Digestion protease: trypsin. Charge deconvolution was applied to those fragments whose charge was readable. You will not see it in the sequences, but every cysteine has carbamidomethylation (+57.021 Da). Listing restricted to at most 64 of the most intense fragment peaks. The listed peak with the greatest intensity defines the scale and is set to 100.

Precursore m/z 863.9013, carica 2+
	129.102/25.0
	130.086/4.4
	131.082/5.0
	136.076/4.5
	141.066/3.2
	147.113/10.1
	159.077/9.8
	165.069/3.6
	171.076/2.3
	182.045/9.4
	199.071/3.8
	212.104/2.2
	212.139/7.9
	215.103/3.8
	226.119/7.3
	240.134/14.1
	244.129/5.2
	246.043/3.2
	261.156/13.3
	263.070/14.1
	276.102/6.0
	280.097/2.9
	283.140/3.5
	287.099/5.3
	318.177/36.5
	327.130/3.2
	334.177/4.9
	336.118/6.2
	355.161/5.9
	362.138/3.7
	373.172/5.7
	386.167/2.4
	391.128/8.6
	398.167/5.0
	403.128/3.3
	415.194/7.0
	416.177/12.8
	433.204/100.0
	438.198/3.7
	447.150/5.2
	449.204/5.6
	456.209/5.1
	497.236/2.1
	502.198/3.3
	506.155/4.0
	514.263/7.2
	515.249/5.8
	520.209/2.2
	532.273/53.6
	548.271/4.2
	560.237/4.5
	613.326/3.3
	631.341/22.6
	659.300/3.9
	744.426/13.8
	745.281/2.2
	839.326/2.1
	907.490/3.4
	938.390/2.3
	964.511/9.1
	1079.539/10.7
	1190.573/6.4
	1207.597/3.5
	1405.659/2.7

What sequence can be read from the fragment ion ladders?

The neutral mass is 1725.788 Da for the 2+ precursor at m/z 863.9013.

y series, C-terminal end first, starting from the mass of water plus a proton (19.018):
y1 147.113: +128.095 = K
y2 261.156: +114.043 = N
y3 318.177: +57.021 = G
y4 433.204: +115.027 = a gap consistent with D
y5 532.273: +99.069 = V
y6 631.341: +99.068 = V
y7 744.426: +113.085 = L/I
y8 907.490: +163.064 = Y
y9 964.511: +57.021 = G
y10 1079.539: +115.028 = D
y11 1207.597: +128.058 = Q
Gap between the last y ion and the whole peptide (MH+): 519.20 = a stretch that the mass alone does not identify

Here is the b series, read from the N-terminus and starting from a proton (1.007):
b2 159.077: +158.070 = possibly A + S, or G + T
b4 373.172: +214.095 = possibly D + V
b5 520.209: +147.037 = M(+15.99)

These singly charged ions give only part of the sequence: [158.070 Da][214.095 Da]M(+15.99)QDGYLVV[115.027 Da]GNK. Mass does not tell L from I, so L stands for either.

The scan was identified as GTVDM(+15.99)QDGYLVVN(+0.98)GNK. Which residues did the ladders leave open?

GT weighs 158.069, for the gap of 158.070.
VD weighs 214.095, for the gap of 214.095.
N(+0.98) weighs 115.027, for the gap of 115.027.
Its calculated mass is 1725.788 Da, and the precursor gives 1725.788.

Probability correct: 0.98
Identified fragments: [(129.102, "y1-H2O"), (130.086, "y1-NH3"), (131.082, "a2"), (136.076, "Imm-Y"), (141.066, "b2-H2O"), (147.113, "y1"), (159.077, "b2"), (215.103, "internal VD"), (240.134, "b3-H2O"), (244.129, "y2-NH3"), (261.156, "y2"), (263.070, "internal DM(+15.99)"), (276.102, "internal M(+15.99)Q"), (287.099, "internal N(+0.98)GN"), (318.177, "y3"), (334.177, "internal GYL"), (336.118, "internal DGY"), (355.161, "b4-H2O"), (362.138, "internal VDM(+15.99)"), (373.172, "b4"), (386.167, "internal VN(+0.98)GN"), (391.128, "internal DM(+15.99)Q"), (415.194, "y4-H2O"), (416.177, "y4-NH3"), (433.204, "y4"), (449.204, "internal DGYL"), (456.209, "b5-CH4SO"), (502.198, "b5-H2O"), (506.155, "internal DM(+15.99)QD"), (515.249, "y5-NH3"), (520.209, "b5"), (532.273, "y5"), (631.341, "y6"), (744.426, "y7"), (745.281, "b7-H2O"), (907.490, "y8"), (964.511, "y9"), (1079.539, "y10"), (1190.573, "y11-NH3"), (1207.597, "y11"), (1405.659, "y13-CH4SO")]